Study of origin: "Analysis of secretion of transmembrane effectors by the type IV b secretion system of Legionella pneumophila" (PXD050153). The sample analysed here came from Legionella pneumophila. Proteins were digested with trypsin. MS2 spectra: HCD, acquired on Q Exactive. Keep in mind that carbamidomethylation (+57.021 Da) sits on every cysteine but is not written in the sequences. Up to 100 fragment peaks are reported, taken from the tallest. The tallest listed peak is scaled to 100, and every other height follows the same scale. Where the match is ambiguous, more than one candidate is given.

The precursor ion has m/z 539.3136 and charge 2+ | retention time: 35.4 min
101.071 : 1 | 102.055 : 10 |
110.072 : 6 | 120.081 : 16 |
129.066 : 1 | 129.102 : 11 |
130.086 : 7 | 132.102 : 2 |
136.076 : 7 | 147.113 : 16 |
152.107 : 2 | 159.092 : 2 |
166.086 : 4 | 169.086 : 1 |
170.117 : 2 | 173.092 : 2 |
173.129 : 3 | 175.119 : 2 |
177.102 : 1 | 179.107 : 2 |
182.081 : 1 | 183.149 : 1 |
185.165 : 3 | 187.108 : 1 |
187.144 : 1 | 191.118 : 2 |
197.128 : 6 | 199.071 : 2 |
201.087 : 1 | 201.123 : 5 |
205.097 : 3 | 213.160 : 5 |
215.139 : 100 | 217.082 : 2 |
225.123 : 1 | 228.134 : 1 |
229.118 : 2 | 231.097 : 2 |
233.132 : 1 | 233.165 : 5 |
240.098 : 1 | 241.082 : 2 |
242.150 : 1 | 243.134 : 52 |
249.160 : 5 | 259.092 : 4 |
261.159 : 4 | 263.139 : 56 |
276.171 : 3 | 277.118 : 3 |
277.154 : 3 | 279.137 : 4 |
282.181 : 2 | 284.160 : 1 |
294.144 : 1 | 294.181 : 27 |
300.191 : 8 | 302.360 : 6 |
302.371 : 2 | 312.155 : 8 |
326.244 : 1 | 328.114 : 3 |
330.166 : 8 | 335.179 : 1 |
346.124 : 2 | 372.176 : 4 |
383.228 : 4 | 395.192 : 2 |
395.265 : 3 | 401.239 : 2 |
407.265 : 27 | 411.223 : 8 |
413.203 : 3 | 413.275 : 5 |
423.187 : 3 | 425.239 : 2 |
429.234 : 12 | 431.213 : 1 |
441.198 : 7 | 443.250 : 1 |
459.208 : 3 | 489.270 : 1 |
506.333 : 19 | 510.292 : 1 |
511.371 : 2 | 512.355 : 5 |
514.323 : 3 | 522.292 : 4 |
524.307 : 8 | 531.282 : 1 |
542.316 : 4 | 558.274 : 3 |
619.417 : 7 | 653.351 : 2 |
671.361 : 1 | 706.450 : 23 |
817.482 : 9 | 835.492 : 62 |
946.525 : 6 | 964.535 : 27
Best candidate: LEESIVLFK
Confidence in the match: 99%
Formula: C51H84N10O15 | Calculated monoisotopic mass: 1076.6118 Da | Error: +0.8 ppm | Bonds covered: 8 of 8 | Neutral mass: 1076.613 Da | Residues the ladder does not order: none
Labelled peaks: 215.139 a2, 835.492 y7, 243.134 b2, 294.181 y2, 964.535 y8, 407.265 y3, 706.450 y6, 506.333 y4, 120.081 immonium F, 147.113 y1, 429.234 int ESIV, 129.102 y1-H2O, 102.055 immonium E, 817.482 y7-H2O, 300.191 int SIV, 312.155 int ESI-H2O, 330.166 int ESI, 441.198 b4-H2O, 130.086 y1-NH3, 619.417 y5, 946.525 y8-H2O, 201.123 int SI, 213.160 int IV, 413.275 int SIVL, 233.165 int LF-CO, 259.092 int EE, 372.176 b3, 261.159 int LF, 277.154 y2-NH3, 459.208 b4, 173.129 int SI-CO, 185.165 int IV-CO, 276.171 y2-H2O, 328.114 int EES-H2O, 653.351 b6-H2O, 346.124 int EES, 241.082 int EE-H2O, 282.181 int SIV-H2O, 199.071 int ES-H2O, 231.097 int EE-CO, 217.082 int ES, 671.361 b6, 326.244 int IVL, 225.123 b2-H2O, 431.213 a4